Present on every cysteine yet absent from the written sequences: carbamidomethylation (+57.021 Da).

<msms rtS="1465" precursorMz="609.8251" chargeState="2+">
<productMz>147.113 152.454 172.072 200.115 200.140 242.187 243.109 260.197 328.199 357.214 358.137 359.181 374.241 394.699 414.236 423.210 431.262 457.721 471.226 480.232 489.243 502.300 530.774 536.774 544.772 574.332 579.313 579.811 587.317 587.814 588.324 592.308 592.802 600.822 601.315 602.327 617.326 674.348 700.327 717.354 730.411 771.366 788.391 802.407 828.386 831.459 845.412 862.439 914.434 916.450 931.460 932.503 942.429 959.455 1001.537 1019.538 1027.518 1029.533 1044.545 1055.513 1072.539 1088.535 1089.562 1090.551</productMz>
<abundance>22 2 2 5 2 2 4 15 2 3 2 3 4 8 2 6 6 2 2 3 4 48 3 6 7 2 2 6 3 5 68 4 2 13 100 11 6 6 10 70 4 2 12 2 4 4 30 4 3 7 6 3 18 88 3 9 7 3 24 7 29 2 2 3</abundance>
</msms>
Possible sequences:
- (carb)-RSTTLDAGNIK	75%
Measured neutral mass: 1217.636 Da
Ion assignments: 147.113 -> y1, 260.197 -> y2, 374.241 -> y3, 431.262 -> y4, 502.300 -> y5, 617.326 -> y6, 730.411 -> y7, 831.459 -> y8, 932.503 -> y9, 1019.538 -> y10, 200.115 -> b1, 489.243 -> b4, 602.327 -> b5, 717.354 -> b6, 359.181 -> b6 2+, 788.391 -> b7, 394.699 -> b7 2+, 845.412 -> b8, 423.210 -> b8 2+, 959.455 -> b9, 480.232 -> b9 2+, 1072.539 -> b10, 536.774 -> b10 2+, 242.187 -> y2-H2O, 357.214 -> y3-NH3, 414.236 -> y4-NH3, 1001.537 -> y10-H2O, 700.327 -> b6-NH3, 771.366 -> b7-NH3, 828.386 -> b8-NH3, 942.429 -> b9-NH3, 1055.513 -> b10-NH3, 574.332 -> a5, 931.460 -> a9, 1044.545 -> a10, 600.822 -> prec-H2O 2+, 601.315 -> prec-NH3 2+, 172.072 -> internal-GN, 243.109 -> internal-AGN, 358.137 -> internal-DAGN

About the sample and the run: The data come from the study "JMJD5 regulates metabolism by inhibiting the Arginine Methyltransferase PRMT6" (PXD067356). Species in the dataset: Homo sapiens and Mus musculus. Conditions of this sample: genotype: JMJD5 catalytically dead mutant. The proteins had been digested by trypsin. Recorded with HCD fragmentation (instrument: Orbitrap Fusion Lumos).